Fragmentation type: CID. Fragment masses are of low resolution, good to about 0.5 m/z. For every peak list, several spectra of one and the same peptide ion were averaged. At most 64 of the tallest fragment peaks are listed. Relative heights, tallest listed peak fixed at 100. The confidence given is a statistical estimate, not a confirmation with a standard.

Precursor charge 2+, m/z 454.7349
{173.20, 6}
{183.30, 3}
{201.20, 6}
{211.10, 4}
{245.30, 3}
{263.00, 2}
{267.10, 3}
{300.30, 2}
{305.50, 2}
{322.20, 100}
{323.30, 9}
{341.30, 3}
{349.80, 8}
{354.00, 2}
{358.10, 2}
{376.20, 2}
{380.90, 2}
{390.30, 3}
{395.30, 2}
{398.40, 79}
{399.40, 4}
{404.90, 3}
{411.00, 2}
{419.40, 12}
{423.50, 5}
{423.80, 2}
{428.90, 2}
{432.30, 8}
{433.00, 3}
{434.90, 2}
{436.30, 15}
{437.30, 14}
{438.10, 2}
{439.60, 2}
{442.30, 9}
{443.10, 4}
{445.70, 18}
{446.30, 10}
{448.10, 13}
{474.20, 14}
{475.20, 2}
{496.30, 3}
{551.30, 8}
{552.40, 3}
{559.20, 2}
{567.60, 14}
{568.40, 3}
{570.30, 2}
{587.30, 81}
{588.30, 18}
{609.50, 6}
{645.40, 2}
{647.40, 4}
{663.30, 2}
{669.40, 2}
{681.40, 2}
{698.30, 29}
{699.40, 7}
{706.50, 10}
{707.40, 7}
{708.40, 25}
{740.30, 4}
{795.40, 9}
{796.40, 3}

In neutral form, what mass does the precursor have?
That works out to 907.455 Da: (m/z − 1.00728) × 2.

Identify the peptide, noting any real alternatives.
LPFNDFR
Estimated confidence: 98%
Next best: n/a

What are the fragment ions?
mz,ion
211.10,b2
322.20,y2
398.40,y6++
445.70,p-H2O++
551.30,y4
552.40,y4 M+1
570.30,b5-NH3
587.30,b5
588.30,b5 M+1
681.40,y5-NH3
698.30,y5
699.40,y5 M+1
795.40,y6
796.40,y6 M+1

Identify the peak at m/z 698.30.
It is y5 at m/z 698.30: the last 5 residues (FNDFR), charge 1+.